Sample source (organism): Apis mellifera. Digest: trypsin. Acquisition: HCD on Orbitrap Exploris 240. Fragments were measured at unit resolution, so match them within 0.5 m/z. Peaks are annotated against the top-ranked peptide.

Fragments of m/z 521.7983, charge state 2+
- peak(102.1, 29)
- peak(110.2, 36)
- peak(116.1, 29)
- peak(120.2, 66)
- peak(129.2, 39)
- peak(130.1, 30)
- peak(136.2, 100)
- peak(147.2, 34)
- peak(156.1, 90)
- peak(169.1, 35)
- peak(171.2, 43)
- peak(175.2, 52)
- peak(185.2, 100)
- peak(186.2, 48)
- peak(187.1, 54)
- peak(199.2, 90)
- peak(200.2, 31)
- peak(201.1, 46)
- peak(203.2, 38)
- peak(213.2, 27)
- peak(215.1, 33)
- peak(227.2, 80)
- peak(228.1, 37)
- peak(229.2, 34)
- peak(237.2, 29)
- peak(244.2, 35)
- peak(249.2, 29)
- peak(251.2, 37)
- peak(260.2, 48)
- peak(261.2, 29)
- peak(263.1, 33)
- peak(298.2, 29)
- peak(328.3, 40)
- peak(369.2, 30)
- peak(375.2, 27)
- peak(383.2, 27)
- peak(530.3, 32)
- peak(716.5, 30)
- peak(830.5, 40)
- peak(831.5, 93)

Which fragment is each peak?
175.2 y1; 375.2 y3; 830.5 y7; 213.2 b2; 328.3 b3; 185.2 a2

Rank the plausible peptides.
LVDLQVAER, probability 95%